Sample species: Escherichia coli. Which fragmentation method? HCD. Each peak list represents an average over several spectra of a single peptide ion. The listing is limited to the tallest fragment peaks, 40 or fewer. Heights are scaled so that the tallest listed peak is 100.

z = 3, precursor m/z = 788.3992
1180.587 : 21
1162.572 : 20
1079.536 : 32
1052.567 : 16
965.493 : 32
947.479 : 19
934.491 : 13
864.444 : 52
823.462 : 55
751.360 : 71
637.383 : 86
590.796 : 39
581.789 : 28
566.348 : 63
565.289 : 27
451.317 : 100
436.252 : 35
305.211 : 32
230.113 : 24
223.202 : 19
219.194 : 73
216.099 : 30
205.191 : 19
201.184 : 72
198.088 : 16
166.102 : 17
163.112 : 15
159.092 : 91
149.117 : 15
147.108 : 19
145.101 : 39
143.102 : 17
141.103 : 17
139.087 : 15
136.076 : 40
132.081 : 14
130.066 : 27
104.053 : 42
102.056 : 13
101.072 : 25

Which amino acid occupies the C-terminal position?
Residue: lysine (K).

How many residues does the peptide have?
Its length is 15 residues.

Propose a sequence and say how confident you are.
[+304.2054]-MEGELTNTMTQWADK[+304.2054], probability 99%

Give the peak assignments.
101.072	Imm-Q
102.056	Imm-E
104.053	Imm-M
159.092	Imm-W
198.088	int. TN-H2O
216.099	int. TN
230.113	int. TQ
305.211	whole tag
436.252	b(1)
451.317	y(1)
566.348	y(2)
637.383	y(3)
751.360	b(4)
823.462	y(4)
864.444	b(5)
934.491	y(5)-NH3
947.479	b(6)-H2O
965.493	b(6)
1052.567	y(6)
1079.536	b(7)
1162.572	b(8)-H2O
1180.587	b(8)